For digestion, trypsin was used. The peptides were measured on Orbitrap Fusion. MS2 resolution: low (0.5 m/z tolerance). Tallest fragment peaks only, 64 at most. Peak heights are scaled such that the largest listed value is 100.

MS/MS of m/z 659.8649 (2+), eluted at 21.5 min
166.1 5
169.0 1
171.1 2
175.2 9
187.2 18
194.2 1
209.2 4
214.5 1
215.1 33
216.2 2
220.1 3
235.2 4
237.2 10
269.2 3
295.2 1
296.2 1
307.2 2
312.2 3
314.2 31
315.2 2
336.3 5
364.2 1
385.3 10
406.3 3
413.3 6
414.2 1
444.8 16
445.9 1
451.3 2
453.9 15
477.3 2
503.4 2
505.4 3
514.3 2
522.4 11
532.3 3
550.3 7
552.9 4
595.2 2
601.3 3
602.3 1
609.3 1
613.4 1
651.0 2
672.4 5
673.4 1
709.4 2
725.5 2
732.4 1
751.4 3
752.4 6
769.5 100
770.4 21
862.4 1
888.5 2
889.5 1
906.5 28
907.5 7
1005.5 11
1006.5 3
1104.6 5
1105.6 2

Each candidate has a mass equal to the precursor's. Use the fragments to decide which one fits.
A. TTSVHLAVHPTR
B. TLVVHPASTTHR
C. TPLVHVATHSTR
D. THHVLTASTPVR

B (TLVVHPASTTHR). Series b and y, matched ions: 3 for A, 19 for B, 7 for C and 3 for D.

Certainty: 99%
Fragment matches: 175.2 -> y1; 312.2 -> y2; 514.3 -> y4; 601.3 -> y5; 672.4 -> y6; 769.5 -> y7; 1005.5 -> y9; 1104.6 -> y10; 552.9 -> y10++; 215.1 -> b2; 314.2 -> b3; 550.3 -> b5; 751.4 -> y7-H2O; 752.4 -> y7-NH3; 532.3 -> b5-H2O; 187.2 -> a2; 522.4 -> a5; 385.3 -> a4 or y7++; 444.8 -> y8-H2O++ or b9-H2O++; 453.9 -> y8++ or b9++; 906.5 -> y8 or b9; 602.3 -> y5 isotope; 673.4 -> y6 isotope; 770.4 -> y7 isotope; 1006.5 -> y9 isotope; 1105.6 -> y10 isotope